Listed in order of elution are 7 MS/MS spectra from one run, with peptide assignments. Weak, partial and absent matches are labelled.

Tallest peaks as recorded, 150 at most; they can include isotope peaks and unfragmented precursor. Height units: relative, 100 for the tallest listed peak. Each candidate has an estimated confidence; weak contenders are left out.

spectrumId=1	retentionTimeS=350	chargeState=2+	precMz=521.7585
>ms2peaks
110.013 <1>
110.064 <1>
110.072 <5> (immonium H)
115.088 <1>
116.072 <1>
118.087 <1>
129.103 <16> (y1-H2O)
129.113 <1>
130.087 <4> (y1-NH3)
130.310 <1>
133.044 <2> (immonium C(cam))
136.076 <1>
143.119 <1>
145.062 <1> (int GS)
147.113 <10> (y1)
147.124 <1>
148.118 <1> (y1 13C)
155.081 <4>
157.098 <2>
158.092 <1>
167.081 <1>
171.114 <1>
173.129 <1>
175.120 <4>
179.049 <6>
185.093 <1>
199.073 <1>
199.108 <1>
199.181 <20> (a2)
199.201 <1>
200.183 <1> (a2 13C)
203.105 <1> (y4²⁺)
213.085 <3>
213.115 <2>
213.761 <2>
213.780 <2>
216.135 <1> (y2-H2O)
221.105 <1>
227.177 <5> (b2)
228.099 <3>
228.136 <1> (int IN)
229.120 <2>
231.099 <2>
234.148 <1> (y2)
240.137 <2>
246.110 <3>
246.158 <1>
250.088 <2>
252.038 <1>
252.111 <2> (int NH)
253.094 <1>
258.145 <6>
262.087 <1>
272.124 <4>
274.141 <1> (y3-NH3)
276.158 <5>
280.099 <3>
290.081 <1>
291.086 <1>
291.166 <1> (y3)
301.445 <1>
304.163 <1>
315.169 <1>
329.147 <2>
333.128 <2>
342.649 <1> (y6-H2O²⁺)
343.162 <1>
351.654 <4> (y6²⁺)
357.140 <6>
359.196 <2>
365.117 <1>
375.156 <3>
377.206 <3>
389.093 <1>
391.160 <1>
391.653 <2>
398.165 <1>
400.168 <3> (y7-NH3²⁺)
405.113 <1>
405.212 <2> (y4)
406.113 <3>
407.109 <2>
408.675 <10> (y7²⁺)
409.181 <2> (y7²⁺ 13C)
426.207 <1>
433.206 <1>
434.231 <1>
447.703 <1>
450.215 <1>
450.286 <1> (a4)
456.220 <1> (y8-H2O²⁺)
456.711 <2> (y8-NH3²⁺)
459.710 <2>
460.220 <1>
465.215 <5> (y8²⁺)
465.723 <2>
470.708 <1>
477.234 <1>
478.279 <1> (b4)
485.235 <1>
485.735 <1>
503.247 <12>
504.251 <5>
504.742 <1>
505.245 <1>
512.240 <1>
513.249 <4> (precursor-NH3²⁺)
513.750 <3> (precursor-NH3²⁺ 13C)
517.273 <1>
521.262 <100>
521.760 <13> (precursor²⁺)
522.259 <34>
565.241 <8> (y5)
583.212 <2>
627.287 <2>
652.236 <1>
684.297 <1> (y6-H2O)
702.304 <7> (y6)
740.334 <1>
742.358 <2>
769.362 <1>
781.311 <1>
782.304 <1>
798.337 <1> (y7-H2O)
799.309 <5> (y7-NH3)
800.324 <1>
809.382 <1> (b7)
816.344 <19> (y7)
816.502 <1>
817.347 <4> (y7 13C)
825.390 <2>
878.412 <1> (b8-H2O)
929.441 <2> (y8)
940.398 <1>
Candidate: LINHC(cam)NGSK, 0.99

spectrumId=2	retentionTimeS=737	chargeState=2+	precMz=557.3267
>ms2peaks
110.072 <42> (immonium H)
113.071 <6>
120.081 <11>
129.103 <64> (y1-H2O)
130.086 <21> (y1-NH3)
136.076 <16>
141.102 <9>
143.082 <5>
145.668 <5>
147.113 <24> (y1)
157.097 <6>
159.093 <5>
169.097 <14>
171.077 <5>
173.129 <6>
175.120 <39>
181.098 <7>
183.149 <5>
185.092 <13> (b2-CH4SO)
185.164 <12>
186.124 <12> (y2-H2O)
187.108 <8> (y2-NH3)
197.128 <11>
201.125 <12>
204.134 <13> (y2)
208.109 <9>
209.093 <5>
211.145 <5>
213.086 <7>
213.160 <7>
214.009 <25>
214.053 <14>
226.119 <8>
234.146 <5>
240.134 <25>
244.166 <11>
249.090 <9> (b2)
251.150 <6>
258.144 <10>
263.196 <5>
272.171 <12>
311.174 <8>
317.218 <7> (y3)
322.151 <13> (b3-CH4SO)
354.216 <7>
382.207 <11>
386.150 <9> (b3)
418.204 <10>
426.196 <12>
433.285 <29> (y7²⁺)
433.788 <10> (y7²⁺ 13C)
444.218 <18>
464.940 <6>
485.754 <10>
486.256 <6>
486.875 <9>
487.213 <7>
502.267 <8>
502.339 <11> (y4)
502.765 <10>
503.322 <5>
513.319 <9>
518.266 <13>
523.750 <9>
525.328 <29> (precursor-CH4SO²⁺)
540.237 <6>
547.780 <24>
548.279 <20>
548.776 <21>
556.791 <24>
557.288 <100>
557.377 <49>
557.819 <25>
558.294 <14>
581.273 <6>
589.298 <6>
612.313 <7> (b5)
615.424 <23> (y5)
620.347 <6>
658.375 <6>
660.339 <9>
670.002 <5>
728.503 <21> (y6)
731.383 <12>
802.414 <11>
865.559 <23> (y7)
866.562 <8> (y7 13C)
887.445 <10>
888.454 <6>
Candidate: TM(ox)HLLK(cam)IGK, 0.90

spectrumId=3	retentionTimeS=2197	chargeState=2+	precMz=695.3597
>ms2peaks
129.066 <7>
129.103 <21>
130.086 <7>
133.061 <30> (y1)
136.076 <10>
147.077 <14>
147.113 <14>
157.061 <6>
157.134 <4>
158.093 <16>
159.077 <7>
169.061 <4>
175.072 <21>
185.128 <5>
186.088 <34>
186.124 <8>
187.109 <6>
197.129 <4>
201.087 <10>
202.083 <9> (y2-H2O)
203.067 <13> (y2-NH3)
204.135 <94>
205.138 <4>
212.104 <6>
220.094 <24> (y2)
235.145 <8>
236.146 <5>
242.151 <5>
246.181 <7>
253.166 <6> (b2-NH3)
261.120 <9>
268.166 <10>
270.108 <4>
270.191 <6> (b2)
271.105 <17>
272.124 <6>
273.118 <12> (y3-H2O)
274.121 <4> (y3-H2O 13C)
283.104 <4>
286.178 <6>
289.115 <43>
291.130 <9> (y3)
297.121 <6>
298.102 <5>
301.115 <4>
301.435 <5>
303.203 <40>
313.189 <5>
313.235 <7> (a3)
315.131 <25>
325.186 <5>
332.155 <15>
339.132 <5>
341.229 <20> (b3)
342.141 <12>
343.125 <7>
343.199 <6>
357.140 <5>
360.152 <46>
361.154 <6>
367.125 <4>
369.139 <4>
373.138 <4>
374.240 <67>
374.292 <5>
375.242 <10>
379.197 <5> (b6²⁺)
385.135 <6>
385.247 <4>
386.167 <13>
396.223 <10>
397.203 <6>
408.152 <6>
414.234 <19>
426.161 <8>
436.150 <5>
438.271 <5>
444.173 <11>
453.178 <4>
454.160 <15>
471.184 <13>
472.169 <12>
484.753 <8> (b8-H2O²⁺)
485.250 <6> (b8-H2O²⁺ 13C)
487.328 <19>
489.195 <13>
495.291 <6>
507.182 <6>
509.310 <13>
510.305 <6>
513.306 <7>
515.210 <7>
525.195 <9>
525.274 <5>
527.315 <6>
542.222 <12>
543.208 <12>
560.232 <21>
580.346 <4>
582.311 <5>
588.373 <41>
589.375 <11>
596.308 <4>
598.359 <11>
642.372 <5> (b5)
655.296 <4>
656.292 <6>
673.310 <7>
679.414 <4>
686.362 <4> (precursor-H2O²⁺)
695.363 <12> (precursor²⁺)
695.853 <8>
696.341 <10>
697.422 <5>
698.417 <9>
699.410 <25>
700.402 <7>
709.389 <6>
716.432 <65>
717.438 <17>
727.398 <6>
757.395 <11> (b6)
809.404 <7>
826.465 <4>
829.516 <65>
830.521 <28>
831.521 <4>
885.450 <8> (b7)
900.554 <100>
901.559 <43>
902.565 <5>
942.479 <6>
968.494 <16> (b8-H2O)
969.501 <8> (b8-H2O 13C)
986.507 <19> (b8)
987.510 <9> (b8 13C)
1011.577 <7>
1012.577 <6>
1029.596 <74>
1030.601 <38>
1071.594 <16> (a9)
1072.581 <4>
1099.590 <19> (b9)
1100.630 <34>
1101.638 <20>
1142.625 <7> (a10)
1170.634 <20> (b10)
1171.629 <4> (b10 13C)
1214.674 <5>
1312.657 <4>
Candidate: LRAW(ox)VDQTIASN, 0.35 / other, 0.65

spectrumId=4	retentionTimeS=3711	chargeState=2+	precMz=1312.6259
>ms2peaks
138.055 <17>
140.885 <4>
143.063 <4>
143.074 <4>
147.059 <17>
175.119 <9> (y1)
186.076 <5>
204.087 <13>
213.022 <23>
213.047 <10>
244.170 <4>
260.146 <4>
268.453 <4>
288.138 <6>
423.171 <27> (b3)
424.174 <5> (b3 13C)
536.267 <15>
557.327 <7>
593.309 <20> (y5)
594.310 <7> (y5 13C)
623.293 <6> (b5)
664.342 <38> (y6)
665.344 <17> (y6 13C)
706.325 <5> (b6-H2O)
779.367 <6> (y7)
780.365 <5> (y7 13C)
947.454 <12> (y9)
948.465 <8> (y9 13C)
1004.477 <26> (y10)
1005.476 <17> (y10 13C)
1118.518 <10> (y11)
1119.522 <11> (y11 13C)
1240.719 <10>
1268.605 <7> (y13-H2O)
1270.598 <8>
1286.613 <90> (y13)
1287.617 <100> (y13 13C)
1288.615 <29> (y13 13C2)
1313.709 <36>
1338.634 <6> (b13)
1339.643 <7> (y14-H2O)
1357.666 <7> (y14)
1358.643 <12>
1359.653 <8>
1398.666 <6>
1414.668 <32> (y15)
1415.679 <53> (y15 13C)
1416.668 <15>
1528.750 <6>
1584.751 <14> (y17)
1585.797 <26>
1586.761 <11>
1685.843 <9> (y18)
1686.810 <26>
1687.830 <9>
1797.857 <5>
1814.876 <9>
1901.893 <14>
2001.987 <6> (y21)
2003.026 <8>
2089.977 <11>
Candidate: (carb)-TFMLSTSQTGLGAPANGPADAGPYTR, 0.75 / other, 0.25

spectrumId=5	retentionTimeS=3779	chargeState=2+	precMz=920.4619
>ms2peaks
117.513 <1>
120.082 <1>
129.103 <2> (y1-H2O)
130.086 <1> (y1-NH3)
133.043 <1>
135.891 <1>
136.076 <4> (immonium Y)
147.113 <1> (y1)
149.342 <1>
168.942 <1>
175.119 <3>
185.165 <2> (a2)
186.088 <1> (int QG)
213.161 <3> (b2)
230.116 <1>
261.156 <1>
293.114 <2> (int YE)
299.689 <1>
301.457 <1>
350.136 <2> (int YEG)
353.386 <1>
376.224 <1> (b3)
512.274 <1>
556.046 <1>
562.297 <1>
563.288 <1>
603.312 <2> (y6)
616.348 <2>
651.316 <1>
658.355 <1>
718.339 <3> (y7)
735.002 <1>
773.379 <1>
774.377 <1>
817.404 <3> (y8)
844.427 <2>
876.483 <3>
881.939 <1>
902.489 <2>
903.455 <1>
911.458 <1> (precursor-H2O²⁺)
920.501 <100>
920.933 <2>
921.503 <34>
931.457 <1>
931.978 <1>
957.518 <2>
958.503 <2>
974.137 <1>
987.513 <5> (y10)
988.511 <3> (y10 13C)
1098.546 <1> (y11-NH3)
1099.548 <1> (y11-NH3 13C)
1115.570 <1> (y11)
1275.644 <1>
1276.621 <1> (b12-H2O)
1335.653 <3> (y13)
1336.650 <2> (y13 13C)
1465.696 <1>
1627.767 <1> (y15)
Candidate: LVYEGYQGLVDGGDNIK, 0.99

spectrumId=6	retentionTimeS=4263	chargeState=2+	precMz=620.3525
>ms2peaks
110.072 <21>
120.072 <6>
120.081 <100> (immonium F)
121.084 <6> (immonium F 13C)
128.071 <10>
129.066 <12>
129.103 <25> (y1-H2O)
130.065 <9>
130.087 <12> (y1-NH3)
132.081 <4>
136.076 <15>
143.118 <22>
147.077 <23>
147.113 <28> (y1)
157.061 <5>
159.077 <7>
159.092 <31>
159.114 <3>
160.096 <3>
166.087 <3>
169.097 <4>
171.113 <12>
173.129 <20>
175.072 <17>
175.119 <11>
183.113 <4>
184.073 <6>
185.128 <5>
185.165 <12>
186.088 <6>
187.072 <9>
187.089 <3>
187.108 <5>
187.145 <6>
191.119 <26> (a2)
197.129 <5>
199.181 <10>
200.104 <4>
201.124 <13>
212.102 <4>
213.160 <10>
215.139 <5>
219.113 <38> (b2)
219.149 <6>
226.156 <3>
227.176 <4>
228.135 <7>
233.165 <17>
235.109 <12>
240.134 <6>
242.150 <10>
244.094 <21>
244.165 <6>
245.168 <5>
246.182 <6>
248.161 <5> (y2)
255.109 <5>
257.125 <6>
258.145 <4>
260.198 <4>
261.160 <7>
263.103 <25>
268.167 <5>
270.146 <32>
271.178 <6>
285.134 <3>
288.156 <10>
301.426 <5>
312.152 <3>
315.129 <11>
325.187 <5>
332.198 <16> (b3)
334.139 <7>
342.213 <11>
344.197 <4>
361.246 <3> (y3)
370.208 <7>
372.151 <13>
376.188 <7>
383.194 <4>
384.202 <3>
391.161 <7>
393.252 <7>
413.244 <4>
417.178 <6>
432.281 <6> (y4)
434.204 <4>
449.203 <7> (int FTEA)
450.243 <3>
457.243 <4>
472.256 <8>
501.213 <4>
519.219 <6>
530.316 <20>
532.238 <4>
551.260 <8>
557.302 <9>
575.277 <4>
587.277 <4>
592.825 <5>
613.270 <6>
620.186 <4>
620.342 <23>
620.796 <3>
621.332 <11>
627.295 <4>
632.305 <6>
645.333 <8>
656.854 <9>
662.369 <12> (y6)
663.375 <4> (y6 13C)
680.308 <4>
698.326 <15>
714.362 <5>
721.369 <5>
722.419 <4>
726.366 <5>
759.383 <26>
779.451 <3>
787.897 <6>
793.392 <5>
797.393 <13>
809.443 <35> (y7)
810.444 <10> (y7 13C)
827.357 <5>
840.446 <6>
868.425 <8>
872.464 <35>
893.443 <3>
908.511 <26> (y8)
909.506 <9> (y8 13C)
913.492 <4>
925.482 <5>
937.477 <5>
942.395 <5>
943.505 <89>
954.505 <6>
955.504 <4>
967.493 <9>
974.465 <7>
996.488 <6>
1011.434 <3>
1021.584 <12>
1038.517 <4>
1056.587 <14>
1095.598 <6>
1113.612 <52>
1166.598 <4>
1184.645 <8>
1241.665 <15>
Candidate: AFIVFTEAITK, 0.99

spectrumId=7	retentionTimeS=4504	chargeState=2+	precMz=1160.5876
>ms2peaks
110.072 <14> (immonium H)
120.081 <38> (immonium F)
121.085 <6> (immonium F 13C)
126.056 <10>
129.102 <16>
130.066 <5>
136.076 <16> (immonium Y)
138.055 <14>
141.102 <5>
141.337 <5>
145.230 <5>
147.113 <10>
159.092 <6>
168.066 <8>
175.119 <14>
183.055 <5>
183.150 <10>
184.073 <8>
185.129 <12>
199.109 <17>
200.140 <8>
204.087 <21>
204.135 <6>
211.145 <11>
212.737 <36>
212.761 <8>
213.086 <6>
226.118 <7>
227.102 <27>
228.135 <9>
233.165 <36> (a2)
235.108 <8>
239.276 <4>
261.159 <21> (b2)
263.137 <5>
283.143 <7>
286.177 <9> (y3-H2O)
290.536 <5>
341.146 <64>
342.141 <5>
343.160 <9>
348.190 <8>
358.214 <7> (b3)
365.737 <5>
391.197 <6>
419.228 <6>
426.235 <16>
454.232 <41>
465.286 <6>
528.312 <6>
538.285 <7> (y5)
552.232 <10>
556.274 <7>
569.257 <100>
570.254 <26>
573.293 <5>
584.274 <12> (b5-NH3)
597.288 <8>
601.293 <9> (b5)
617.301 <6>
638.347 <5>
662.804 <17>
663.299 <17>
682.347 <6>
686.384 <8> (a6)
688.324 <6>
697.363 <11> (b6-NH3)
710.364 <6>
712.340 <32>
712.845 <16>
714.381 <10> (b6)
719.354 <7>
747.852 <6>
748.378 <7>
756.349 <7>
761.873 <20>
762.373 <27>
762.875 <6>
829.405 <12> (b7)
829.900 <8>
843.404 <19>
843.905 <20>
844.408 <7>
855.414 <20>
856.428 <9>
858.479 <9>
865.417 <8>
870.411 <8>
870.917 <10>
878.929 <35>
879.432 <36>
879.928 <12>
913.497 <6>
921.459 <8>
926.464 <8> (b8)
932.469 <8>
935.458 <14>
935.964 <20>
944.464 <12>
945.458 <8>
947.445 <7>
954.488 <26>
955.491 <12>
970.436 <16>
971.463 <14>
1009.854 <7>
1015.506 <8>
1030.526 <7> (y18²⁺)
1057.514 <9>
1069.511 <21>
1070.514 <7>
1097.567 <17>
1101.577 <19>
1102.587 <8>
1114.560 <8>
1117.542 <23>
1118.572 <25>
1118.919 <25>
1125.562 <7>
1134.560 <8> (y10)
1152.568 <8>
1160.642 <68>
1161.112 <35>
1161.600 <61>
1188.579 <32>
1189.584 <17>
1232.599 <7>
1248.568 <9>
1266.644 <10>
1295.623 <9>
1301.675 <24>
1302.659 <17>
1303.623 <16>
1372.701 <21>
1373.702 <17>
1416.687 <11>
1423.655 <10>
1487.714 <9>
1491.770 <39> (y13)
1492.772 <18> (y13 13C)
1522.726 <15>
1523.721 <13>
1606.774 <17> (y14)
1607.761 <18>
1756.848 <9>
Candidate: FLPENIDPFLC(cam)THVVYALAT, 0.90

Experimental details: The sample derives from Danio rerio. Sample conditions: material: gastrointestinal tract. The protease here was trypsin. Spectra from Q Exactive HF, fragmentation method HCD.